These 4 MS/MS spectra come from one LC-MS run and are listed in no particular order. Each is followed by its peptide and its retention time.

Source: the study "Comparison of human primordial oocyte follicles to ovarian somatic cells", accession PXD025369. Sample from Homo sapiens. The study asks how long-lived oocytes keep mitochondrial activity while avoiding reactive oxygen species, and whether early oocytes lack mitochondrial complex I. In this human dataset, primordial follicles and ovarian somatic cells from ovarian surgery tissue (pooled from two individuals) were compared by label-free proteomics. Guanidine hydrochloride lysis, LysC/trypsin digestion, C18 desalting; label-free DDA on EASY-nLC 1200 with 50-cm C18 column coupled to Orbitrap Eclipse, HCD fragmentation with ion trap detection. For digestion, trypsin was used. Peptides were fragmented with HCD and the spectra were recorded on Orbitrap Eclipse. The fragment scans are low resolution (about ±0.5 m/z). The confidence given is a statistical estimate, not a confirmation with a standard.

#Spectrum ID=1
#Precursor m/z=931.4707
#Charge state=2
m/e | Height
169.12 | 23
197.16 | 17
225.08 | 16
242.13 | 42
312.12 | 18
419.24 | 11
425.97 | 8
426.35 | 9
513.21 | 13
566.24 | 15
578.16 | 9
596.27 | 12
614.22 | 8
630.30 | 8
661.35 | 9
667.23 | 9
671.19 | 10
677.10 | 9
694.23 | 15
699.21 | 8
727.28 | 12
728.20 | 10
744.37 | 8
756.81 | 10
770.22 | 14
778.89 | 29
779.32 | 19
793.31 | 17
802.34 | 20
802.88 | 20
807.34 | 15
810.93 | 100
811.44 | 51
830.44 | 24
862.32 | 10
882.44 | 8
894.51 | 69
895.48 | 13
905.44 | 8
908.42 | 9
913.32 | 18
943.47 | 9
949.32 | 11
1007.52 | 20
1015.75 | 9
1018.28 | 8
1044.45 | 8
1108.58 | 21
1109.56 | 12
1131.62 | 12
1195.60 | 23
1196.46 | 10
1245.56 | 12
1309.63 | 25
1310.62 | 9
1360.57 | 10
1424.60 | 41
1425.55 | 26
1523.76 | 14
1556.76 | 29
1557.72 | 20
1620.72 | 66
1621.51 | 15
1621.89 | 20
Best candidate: LQPVDNSTISLQM(ox)GTNK (0.99)
Annotation:
mz,ion
810.93,y15(2+)
894.51,y8
1620.72,y15
242.13,b2
1424.60,y13
1425.55,y13+i
1309.63,y12
1195.60,y11
1108.58,y10
1007.52,y9
225.08,b2-NH3
694.23,y6
807.34,y7
566.24,y5
1523.76,y14
895.48,y8+i
1109.56,y10+i
419.24,y4
1196.46,y11+i
1310.62,y12+i
667.23,b6
RT (min): 51.0

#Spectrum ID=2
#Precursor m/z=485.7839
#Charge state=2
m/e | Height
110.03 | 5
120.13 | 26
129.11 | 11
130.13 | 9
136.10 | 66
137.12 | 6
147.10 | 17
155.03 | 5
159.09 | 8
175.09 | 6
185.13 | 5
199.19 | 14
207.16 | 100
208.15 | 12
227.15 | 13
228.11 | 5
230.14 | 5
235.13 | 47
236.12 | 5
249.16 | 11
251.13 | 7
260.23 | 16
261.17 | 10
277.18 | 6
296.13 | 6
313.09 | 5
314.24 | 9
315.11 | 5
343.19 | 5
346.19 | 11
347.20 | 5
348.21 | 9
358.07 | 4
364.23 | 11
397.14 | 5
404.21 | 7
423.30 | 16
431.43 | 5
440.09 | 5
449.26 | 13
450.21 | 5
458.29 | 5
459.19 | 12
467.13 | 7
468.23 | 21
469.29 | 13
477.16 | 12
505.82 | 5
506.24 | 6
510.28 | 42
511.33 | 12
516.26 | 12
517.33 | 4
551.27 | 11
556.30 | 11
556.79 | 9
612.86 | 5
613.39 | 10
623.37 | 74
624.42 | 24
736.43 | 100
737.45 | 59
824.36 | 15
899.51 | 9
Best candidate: AYIISYLK (0.99)
Annotation:
mz,ion
736.43,y6
207.16,a2
623.37,y5
136.10,Y immonium
737.45,y6+i
235.13,b2
510.28,y4
624.42,y5+i
147.10,y1
423.30,y3
260.23,y2
824.36,b7
511.33,y4+i
129.11,y1-H2O
899.51,y7
348.21,b3
RT (min): 63.6

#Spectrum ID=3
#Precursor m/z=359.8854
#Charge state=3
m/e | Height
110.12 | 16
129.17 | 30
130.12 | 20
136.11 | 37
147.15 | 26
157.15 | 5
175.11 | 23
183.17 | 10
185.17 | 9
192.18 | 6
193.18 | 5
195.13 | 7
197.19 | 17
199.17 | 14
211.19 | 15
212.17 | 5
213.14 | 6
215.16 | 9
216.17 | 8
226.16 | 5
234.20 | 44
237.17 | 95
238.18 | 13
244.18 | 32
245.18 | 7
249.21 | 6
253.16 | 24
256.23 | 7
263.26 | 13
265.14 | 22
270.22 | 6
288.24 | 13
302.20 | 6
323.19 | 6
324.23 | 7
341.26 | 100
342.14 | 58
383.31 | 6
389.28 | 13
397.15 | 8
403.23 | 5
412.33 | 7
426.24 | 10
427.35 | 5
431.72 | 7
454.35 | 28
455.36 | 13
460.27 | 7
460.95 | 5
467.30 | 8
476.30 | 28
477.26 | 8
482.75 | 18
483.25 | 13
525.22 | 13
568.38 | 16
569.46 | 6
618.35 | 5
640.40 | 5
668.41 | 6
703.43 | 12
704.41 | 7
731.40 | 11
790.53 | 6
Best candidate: IIRAVGAYSK (0.99)
Annotation:
mz,ion
341.26,b7(2+)
234.20,y2
136.11,Y immonium
129.17,y1-H2O
454.35,b4
147.15,y1
482.75,y9(2+)
199.17,a2 or y3(2+)
263.26,y5(2+)
525.22,y5
426.24,y8(2+)
397.15,y3
192.18,b3(2+)
383.31,b3
RT (min): 20.0

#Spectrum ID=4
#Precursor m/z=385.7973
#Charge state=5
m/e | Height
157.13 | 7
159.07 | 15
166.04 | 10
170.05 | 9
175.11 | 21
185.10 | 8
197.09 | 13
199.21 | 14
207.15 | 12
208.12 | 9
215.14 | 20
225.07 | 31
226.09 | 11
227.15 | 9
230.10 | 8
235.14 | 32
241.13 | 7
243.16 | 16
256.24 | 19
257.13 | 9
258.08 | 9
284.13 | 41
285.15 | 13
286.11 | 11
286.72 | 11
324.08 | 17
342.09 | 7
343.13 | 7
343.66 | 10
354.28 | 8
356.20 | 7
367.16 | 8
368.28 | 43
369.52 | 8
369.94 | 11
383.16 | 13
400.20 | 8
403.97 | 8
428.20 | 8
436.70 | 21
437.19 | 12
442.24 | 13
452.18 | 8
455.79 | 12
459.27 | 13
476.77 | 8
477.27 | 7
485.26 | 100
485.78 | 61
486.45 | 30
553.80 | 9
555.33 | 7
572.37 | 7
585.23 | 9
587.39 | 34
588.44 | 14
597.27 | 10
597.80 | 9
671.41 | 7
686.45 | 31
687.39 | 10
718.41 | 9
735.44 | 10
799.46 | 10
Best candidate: PWVSDFSHPHYLAGRR (0.99)
Annotation:
mz,ion
485.26,y8(2+)
368.28,y6(2+)
284.13,b2
175.11,y1
324.08,y8(3+)
159.07,W immonium
383.16,b3
459.27,y4
286.72,y5(2+)
735.44,y6
597.27,y10(2+)
553.80,y9(2+)
585.23,b5
718.41,y6-NH3
230.10,y4(2+)
555.33,y5-NH3
572.37,y5
157.13,y1-H2O
RT (min): 46.7